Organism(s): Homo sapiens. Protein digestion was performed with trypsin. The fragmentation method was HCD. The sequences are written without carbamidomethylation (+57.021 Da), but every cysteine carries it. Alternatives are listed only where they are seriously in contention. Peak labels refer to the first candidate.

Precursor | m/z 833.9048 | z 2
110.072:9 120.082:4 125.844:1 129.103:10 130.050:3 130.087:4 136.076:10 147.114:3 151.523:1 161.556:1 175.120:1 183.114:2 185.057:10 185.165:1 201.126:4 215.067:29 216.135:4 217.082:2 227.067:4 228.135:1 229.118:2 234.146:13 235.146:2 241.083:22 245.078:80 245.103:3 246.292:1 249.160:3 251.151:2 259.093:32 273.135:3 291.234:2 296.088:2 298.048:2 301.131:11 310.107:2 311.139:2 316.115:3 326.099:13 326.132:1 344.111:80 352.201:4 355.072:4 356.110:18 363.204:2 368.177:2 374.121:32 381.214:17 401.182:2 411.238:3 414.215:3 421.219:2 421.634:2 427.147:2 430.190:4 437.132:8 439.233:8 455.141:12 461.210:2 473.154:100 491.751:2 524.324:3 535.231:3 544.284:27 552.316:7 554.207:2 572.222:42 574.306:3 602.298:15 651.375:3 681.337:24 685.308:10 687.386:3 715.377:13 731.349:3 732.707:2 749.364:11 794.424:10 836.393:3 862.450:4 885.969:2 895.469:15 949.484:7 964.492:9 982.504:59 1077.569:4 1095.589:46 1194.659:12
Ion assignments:
  110.072 imm H
  120.082 imm F
  129.103 y1-18
  130.087 y1-17
  136.076 imm Y
  147.114 y1
  183.114 internal IS-18
  201.126 internal IS
  215.067 b2
  216.135 y2-18
  217.082 internal DE-28
  227.067 internal DE-18
  229.118 internal EV
  234.146 y2
  241.083 internal EE-18
  245.078 internal DE
  251.151 internal LH
  259.093 internal EE
  273.135 internal HY-28
  301.131 internal HY
  311.139 internal YF
  316.115 a3
  326.099 b3-18
  344.111 b3
  352.201 internal TLH
  356.110 internal DEE-18
  363.204 y3-18
  374.121 internal DEE
  381.214 y3
  414.215 internal LHY
  439.233 y7-18^2+
  455.141 b4-18
  473.154 b4
  491.751 y8^2+
  535.231 internal HYFS
  544.284 y4
  554.207 b5-18
  572.222 b5
  681.337 y5
  685.308 b6
  794.424 y6
  895.469 y7
  964.492 y8-18
  982.504 y8
  1077.569 y9-18
  1095.589 y9
  1194.659 y10
Peptide: [Acetyl]-GDEEVISTLHYFSK
Certainty: 99%
Other candidates: -
Modified residues: acetylation on the N-terminus | Calculated monoisotopic mass: 1665.7886 Da | Precursor mass error: +3.9 ppm | Cleavages seen: 12 of 13 | Protein: DCC-interacting protein 13-beta (APPL2, Q8NEU8) | Order not fixed by the main ion series: G1-D2